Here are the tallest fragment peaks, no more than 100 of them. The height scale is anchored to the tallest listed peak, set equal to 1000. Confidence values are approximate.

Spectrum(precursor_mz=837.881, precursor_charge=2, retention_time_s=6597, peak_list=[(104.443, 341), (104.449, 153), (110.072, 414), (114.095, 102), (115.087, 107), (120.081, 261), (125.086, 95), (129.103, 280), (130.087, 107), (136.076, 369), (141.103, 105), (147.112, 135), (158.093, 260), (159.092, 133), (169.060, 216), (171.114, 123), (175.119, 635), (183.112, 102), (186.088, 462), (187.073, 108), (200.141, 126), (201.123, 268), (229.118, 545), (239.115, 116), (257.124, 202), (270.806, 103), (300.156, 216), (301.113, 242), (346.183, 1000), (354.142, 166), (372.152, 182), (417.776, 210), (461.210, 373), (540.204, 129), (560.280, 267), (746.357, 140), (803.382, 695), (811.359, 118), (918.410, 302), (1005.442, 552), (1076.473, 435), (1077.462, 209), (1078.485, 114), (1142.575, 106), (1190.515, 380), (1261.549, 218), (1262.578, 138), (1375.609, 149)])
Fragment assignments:
y1-NH3+ 158.09
imm W 159.09
y1+ 175.12
internal AN 186.09
internal DA 187.07
a2+ 201.12
b2+ 229.12
internal ANA 257.12
b3+ 300.16
internal DAN 301.11
y3+ 346.18
internal DANA 372.15
y4+ 461.21
y5+ 560.28
y6+ 746.36
y7+ 803.38
y8+ 918.41
y9+ 1005.44
y10+ 1076.47
y11+ 1190.52
y12+ 1261.55
y13+ 1375.61
Peptide matches:
#1 IDANANASDGWVDGNR (99%)
PTMs: none
Bond coverage: 13 of 15
Source protein: TonB-dependent siderophore receptor (L490_1055, A0ABR4RBL9)
Protein's organism: Bordetella bronchiseptica
Observed mass: 1673.747 Da
Residues whose order the peaks leave open: I1-D2, G14-N15

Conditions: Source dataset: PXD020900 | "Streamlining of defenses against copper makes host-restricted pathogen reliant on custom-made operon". The biological source of the sample is Bordetella bronchiseptica. The sample: material: cells; medium: Stainer-Scholte medium. The proteins underwent trypsin digestion. Instrument for these spectra: Q Exactive.